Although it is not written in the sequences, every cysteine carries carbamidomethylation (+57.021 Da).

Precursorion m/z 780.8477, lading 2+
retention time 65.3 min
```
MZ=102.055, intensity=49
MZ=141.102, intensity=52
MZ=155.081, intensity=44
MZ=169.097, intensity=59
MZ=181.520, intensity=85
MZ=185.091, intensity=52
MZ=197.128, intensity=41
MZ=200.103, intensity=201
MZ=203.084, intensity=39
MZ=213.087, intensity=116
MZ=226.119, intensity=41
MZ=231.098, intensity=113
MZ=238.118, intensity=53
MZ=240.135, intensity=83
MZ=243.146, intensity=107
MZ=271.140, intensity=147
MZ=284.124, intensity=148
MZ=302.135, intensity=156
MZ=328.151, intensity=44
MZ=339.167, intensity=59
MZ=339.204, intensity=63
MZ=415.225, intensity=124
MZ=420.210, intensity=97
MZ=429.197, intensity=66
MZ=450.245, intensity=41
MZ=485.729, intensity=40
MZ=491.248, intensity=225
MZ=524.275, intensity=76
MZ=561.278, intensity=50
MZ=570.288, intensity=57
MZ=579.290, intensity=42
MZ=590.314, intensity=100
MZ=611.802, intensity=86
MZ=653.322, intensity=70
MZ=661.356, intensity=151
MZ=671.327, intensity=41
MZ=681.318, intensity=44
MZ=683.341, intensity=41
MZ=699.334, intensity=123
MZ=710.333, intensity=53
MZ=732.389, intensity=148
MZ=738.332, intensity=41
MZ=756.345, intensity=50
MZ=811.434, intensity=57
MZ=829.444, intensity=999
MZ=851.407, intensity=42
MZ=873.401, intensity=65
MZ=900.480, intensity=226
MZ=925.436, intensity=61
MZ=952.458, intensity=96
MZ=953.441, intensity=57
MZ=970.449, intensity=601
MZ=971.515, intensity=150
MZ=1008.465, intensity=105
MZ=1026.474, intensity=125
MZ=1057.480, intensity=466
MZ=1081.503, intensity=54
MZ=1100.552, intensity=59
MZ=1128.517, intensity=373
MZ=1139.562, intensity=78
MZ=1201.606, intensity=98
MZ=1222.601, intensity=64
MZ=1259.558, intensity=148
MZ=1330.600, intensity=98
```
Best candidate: ETAMASPYMEQFR
Estimated confidence: confident
Mods: none; Molecular formula: C67H101N17O22S2; Theoretical neutral mass: 1559.6748 Da; Mass error: +3.8 ppm; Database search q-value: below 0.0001; From protein: Heat shock protein 75, putative (TGME49_292920, A0A125YFW3); Residues: 595-607; Taxon: Toxoplasma gondii; Observed mass: 1559.681 Da
Ion assignments: 102.06 (a1+), 213.09 (b2-H2O+), 231.10 (b2+), 284.12 (b3-H2O+), 302.14 (b3+), 450.25 (y3+), 485.73 (y7++), 561.28 (y4-H2O+), 579.29 (y4+), 710.33 (y5+), 873.40 (y6+), 970.45 (y7+), 1057.48 (y8+), 1128.52 (y9+), 1259.56 (y10+), 1330.60 (y11+)
Another precursor seems to contribute: AGAAPTTEPETLTEAAPAAVAGSEK/3 at m/z 780.72, with 200.10 (b3+), 271.14 (b4+), 420.21 (y4+), 491.25 (y5+), 570.29 (b7+), 590.31 (y6+), 661.36 (y7+), 699.33 (b8+), 732.39 (y8+), 829.44 (y9+), 900.48 (y10+), 971.52 (y11+), 1026.47 (b11+), 1139.56 (b12+), 1201.61 (y13+)

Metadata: Sample organism: Toxoplasma gondii ME49. Experimental condition: strain: ME49; extract: in-gel tryptic digest. The proteins had been digested by trypsin. The data come from Orbitrap Eclipse.